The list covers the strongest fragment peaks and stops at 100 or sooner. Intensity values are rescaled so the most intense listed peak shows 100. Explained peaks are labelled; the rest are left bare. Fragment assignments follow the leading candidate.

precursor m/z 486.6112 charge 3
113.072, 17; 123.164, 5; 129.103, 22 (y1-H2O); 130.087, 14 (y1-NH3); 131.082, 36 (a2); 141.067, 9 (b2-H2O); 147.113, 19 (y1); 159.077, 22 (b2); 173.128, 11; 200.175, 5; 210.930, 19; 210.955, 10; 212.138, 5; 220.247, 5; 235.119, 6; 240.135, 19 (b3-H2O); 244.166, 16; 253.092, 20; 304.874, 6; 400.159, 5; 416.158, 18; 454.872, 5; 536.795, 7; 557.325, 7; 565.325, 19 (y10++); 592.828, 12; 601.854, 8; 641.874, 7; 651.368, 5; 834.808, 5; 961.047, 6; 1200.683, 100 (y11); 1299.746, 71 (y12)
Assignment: GTVATGRVERGQVK (high, 90%)
Modified residues: none
Molecular formula: C60H108N22O20
Matched intensity: 61%
Backbone bonds with an ion: 4 of 13
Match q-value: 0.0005
Residues the ladder does not order: G1-T2, T5-V13

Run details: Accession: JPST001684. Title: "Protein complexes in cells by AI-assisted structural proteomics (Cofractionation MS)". The analysed material came from Bacillus subtilis subsp. subtilis str. 168. Protein digestion was performed with trypsin. Source instrument: Q Exactive.